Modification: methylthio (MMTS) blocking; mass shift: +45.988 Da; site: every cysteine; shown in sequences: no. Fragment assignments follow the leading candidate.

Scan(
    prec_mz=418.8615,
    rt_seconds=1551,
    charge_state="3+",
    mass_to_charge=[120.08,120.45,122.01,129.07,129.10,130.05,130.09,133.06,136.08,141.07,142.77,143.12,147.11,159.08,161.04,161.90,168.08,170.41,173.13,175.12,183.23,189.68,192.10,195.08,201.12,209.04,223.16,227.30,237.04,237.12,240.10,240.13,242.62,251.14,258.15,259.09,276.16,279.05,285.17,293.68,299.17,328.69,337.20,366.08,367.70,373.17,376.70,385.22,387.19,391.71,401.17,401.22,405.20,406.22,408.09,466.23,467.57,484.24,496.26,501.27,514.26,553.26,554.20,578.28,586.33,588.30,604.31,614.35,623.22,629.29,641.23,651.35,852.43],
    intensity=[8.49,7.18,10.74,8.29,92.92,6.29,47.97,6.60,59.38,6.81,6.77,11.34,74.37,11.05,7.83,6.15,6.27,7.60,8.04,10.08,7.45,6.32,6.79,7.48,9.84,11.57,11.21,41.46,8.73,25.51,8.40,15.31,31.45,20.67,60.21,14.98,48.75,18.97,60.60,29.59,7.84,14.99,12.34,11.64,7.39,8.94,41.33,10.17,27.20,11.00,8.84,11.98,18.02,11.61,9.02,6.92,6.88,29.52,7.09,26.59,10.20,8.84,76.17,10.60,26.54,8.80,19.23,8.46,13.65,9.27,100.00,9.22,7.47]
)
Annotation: y5 at 641.23, b2^2 at 129.10, y4 at 554.20, y1 at 147.11, y2-H2O at 258.15, y2 at 276.16, y1-NH3 at 130.09, b4-NH3^2 at 242.62, b4-NH3 at 484.24, y3-H2O at 387.19, b4 at 501.27, b4^2 at 251.14, CE internal at 279.05, y3 at 405.20, EE internal at 259.09, y5-H2O at 623.22, SCE internal at 366.08, SC-CO internal at 209.04, LS internal at 201.12, CEE internal at 408.09, KED internal at 373.17, SC internal at 237.04, b5 at 614.35, LS-CO internal at 173.13, b5-NH3^2 at 299.17
Top candidate: KKEDLSCEEK
Confidence in the match: confident
Modified residues: only the fixed ones | Chemical formula: C50H87N13O20S2 | Monoisotopic mass: 1253.5632 Da | Precursor error: -0.4 ppm | Precursor neutral mass: 1253.563 Da | Order not shown by the fragments: E3-D4

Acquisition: The sample was obtained from Arabidopsis thaliana. Sample details: strain: Col-0; material: seedlings, 7-day-old; extract: streptavidin pull-down of biotinylated proteins, on-bead trypsin digest. The digestion used trypsin. MS2 spectra: HCD, acquired on Orbitrap Exploris 480.